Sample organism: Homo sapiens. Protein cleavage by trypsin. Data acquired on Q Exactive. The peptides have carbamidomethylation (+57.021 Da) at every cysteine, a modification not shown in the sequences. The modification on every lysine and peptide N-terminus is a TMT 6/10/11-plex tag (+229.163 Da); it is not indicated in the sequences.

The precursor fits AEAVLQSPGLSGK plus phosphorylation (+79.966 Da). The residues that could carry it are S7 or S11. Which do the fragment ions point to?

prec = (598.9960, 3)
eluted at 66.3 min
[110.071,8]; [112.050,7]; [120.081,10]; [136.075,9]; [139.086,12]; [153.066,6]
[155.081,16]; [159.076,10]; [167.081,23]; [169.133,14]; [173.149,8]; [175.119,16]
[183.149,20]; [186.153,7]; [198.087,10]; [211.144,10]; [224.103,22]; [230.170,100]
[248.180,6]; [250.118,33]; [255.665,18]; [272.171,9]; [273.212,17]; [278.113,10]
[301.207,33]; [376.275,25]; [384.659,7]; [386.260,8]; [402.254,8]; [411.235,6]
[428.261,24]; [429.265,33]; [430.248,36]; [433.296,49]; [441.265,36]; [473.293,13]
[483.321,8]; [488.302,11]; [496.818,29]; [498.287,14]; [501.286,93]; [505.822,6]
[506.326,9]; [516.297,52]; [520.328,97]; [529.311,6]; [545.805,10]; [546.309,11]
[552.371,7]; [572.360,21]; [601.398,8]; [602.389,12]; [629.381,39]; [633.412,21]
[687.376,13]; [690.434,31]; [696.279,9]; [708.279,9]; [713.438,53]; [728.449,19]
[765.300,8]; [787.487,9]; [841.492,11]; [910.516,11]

site: S7 | peptide: AEAVLQS(+79.97)PGLSGK. y3 at 520.328, y4 at 633.412 and y5 at 690.434 can be explained by S7 but not by S11.

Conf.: very strong
Explained peaks: 230.170 [whole tag], 273.212 [a1], 301.207 [b1], 376.275 [y1], 402.254 [a2], 430.248 [b2], 433.296 [y2], 473.293 [a3], 501.286 [b3], 520.328 [y3], 633.412 [y4], 690.434 [y5], 713.438 [b5], 787.487 [y6], 841.492 [b6], 910.516 [b7-H3PO4]